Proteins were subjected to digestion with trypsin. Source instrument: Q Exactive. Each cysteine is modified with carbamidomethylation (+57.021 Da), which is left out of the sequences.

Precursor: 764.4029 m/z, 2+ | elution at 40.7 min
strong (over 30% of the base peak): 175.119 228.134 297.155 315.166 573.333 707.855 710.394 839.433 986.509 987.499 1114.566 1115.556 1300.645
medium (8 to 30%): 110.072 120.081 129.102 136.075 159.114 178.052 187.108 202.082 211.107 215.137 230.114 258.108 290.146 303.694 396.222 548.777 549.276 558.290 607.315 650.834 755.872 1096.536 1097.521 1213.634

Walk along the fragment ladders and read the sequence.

From precursor m/z 764.4029 and charge 2+, the neutral mass comes to 1526.791 Da.

y series | from C-terminus | start H2O + H+ (19.018):
y1 175.119: +156.101 = R
y2 290.146: +115.027 = D
y ion 573.333: +283.187 = residues left unassigned
y ion 710.394: +137.061 = H
y ion 839.433: +129.039 = E
y ion 986.509: +147.076 = F
y ion 1114.566: +128.057 = Q
y ion 1213.634: +99.068 = V
Last y ion to MH+: 314.16 = a gap that may be K + W (this step gives no order)

b ladder, starting at 1.007 for a proton, read from the N-terminus:
b2 228.134: +227.127 = a gap that may be A + R, or L/I + N, or Q + V (this step gives no order)
b3 315.166: +87.032 = S

These steps get as far as (227.127 Da)SVQFEH(283.187 Da)DR, leaving the gaps open.

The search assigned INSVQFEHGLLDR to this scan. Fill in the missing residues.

IN weighs 227.127, for the gap of 227.127.
GLL weighs 283.190, for the gap of 283.187.
Peptide mass: 1526.784 Da (calculated).

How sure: 99%
Assignments: imm(H) = 110.07, imm(F) = 120.08, int(SV-CO) = 159.11, y(1) = 175.12, int(SV) = 187.11, int(NS) = 202.08, b(2)-NH3 = 211.11, b(2) = 228.13, y(2) = 290.15, b(3)-H2O = 297.16, b(3) = 315.17, b(4)-H2O = 396.22, y(9)-H2O(2+) = 548.78, y(9)-NH3(2+) = 549.28, y(5) = 573.33, y(10)(2+) = 607.32, y(11)(2+) = 650.83, y(12)(2+) = 707.86, y(6) = 710.39, y(7) = 839.43, y(8) = 986.51, y(9)-H2O = 1096.54, y(9)-NH3 = 1097.52, y(9) = 1114.57, y(10) = 1213.63, y(11) = 1300.65